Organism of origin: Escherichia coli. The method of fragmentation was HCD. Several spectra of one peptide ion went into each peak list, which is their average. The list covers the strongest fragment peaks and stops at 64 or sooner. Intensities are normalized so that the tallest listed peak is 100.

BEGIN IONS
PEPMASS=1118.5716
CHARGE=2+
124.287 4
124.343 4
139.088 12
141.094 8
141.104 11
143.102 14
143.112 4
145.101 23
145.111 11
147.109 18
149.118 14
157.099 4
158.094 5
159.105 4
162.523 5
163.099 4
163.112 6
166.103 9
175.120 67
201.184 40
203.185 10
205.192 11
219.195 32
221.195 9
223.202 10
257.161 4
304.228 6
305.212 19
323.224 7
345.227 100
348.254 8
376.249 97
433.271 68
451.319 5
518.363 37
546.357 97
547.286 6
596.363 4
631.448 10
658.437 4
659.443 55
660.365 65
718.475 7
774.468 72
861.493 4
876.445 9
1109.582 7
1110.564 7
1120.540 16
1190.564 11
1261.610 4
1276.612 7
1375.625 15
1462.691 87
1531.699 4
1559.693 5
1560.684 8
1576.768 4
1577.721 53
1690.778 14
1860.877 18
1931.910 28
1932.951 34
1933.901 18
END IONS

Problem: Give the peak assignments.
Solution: 175.120 [y1+]; 345.227 [y3+]; 547.286 [y5+]; 660.365 [y6+]; 876.445 [y8+]; 1190.564 [y12+]; 1261.610 [y13+]; 1375.625 [y15+]; 1462.691 [y16+]; 1577.721 [y17+]; 1690.778 [y18+]; 1860.877 [y20+]; 376.249 [b1+]; 433.271 [b2+]; 546.357 [b3+]; 659.443 [b4+]; 774.468 [b5+]; 861.493 [b6+]; 1576.768 [b15+]; 158.094 [y1-NH3+]; 257.161 [y2-NH3+]; 1560.684 [y17-NH3+]; 348.254 [a1+]; 518.363 [a3+]; 631.448 [a4+]; 1109.582 [prec-H2O++]; 305.212 [intact tag]

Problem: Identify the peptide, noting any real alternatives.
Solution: [iTRAQ8plex]-AGLIN[Deamidated]SGGAAGGETDLSDAVR, probability 0.99

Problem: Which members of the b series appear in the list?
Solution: b1, b2, b3, b4, b5, b6 and b15.

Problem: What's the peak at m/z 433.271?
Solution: m/z 433.271 = b2+; the first 2 residues (AG), charge 1+.